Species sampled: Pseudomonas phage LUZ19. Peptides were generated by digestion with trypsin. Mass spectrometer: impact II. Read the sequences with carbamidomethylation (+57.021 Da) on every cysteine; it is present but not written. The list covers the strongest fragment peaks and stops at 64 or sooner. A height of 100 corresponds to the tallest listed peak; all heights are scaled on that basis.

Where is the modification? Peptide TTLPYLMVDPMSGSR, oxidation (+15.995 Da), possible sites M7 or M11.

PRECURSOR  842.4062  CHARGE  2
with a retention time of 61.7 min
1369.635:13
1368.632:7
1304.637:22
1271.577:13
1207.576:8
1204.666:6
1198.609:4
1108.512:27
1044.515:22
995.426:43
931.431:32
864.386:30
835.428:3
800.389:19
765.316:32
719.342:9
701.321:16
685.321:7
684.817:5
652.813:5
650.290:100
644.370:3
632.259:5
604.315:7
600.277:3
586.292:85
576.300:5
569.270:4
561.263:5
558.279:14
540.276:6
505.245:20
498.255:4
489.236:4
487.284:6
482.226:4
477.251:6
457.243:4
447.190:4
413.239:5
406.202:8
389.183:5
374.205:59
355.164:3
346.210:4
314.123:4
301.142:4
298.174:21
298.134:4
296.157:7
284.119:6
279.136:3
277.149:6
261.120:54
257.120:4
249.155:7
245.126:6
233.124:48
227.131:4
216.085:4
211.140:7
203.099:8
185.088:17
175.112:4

The ions y_6 at 650.290, y_7 at 765.316 and y_8 at 864.386 fit M11 and not M7. Answer: M11 (TTLPYLMVDPM[Oxidation]SGSR).

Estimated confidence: 99%
Identified fragments: [(185.09, "b_2-H2O"), (203.10, "b_2"), (245.13, "y_2-NH3"), (298.17, "b_3-H2O"), (374.21, "internal-LPY"), (389.18, "y_4-NH3"), (406.20, "y_4"), (413.24, "b_4"), (505.25, "internal-PYLM"), (576.30, "b_5"), (586.29, "y_6-CH4SO"), (604.32, "internal-PYLMV"), (650.29, "y_6"), (652.81, "y_12-CH4SO^2"), (684.82, "y_12^2"), (685.32, "y_12^2 iso1"), (701.32, "y_7-CH4SO"), (719.34, "internal-PYLMVD"), (765.32, "y_7"), (800.39, "y_8-CH4SO"), (864.39, "y_8"), (931.43, "y_9-CH4SO"), (995.43, "y_9"), (1044.52, "y_10-CH4SO"), (1108.51, "y_10"), (1207.58, "y_11-CH4SO"), (1271.58, "y_11"), (1368.63, "y_12")]